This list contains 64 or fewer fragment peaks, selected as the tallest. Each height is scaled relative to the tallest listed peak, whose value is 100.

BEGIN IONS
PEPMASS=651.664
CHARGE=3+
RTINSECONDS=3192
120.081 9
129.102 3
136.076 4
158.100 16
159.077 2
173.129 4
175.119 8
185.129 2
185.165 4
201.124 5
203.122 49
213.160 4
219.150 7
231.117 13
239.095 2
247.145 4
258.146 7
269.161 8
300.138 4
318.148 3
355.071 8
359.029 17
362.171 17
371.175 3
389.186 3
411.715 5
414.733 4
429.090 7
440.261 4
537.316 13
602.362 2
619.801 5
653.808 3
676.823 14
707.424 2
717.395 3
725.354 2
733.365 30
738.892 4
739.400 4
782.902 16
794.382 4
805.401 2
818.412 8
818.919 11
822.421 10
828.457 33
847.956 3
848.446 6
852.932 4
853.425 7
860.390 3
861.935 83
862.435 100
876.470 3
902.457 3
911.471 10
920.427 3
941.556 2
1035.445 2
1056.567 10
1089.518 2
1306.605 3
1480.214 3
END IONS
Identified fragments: y15^2+ isotope (862.435) | y15^2+ (861.935) | a2 (203.122) | y12^2+ (733.365) | y13^2+ (782.902) | y11^2+ (676.823) | b2 (231.117) | y14^2+ isotope (818.919) | y16^2+ (911.471) | y6 (822.421) | immonium F (120.081) | y14^2+ (818.412) | y1 (175.119) | internal VSA (258.146) | y15-NH3^2+ (853.425) | y10^2+ (619.801) | y6^2+ (411.715) | internal VL-CO (185.165) | internal VL (213.160) | b3-H2O (300.138) | y15-H2O^2+ (852.932) | b4-H2O (371.175) | b3 (318.148) | b4 (389.186) | y7-NH3 (920.427) | y16-H2O^2+ (902.457) | internal SA (159.077) | y6-NH3 (805.401)
Call: MVSAVLNGMLDQSFRER
Probability correct: 99%
Modified residues: none
Backbone bonds with an ion: 9 of 16
From protein: DNA-dependent protein kinase catalytic subunit (PRKDC, P78527)
Protein positions: 1592-1608
Taxon: Homo sapiens
Precursor neutral mass: 1951.970 Da

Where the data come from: This sample is of Homo sapiens origin. Digestion of the proteins employed trypsin. Ion dissociation was performed by HCD.